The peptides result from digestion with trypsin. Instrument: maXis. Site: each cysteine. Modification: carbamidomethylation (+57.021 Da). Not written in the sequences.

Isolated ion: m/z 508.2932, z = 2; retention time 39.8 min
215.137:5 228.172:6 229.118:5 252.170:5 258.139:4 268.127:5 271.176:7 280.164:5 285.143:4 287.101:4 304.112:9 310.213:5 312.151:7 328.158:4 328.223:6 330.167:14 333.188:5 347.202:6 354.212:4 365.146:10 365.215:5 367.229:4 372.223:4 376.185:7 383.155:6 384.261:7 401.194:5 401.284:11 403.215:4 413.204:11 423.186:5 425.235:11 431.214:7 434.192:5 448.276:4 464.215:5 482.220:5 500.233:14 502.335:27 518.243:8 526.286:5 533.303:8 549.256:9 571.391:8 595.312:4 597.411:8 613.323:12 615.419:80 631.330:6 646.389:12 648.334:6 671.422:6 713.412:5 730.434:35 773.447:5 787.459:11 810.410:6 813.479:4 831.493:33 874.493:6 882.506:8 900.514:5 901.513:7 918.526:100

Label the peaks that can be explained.
401.284 -> y3; 502.335 -> y4; 615.419 -> y5; 831.493 -> y7; 918.526 -> y8; 271.176 -> y2-NH3; 384.261 -> y3-NH3; 597.411 -> y5-H2O; 713.412 -> y6-NH3; 813.479 -> y7-H2O; 900.514 -> y8-H2O; 268.127 -> b3-H2O; 383.155 -> b4-H2O; 215.137 -> internal LT; 229.118 -> internal DL; 304.112 -> internal STD; 310.213 -> internal LTL-H2O; 328.223 -> internal LTL; 330.167 -> internal TDL; 431.214 -> internal TDLT

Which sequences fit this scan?
PSTDLTLLR 0.99

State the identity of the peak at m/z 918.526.
The signal at m/z 918.526 is annotated y8: the last 8 residues (STDLTLLR), charge 1+.

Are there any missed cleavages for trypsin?
None were missed.

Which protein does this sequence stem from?
Appr-1-p processing enzyme family protein (At1g69340, Q94JV1), residues 307 to 315; number of other genes with the same peptide: 2.